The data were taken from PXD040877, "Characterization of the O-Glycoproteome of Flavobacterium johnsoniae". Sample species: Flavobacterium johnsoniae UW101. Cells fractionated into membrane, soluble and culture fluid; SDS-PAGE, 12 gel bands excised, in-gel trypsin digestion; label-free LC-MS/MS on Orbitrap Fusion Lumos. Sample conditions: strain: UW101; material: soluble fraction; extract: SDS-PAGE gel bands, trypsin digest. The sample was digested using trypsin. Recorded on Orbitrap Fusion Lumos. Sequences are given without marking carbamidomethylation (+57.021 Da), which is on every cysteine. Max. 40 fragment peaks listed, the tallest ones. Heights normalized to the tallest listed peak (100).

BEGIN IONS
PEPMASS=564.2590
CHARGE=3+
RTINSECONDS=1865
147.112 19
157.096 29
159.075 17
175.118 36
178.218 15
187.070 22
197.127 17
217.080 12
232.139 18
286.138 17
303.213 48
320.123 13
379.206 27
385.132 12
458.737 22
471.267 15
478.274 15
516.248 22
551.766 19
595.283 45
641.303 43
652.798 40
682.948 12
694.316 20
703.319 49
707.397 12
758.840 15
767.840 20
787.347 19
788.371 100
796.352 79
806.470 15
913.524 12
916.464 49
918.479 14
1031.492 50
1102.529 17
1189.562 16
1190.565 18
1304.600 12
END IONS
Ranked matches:
- VGETDSADKFM[Dioxidation]VFGR (90%)
PTMs: dioxidation on M11
Calculated mass: 1689.7668 Da
Precursor error: -6.9 ppm
Cleavages seen: 14 of 14
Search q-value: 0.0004
Species: Flavobacterium johnsoniae
Neutral mass: 1689.755 Da
Stretches of unproven order: none
Explained peaks:
* 157.096 = b2
* 159.075 = int. SA
* 175.118 = y1
* 187.070 = int. GE
* 217.080 = int. TD
* 232.139 = y2
* 286.138 = b3
* 379.206 = y3
* 458.737 = y7²⁺
* 478.274 = y4
* 516.248 = y8²⁺
* 551.766 = y9²⁺
* 595.283 = y10²⁺
* 641.303 = y5
* 652.798 = y11²⁺
* 694.316 = y12-H2O²⁺
* 703.319 = y12²⁺
* 767.840 = y13²⁺
* 787.347 = y14-H2O²⁺
* 788.371 = y6
* 796.352 = y14²⁺
* 916.464 = y7
* 1031.492 = y8
* 1102.529 = y9
* 1189.562 = y10
* 1190.565 = y10 M+1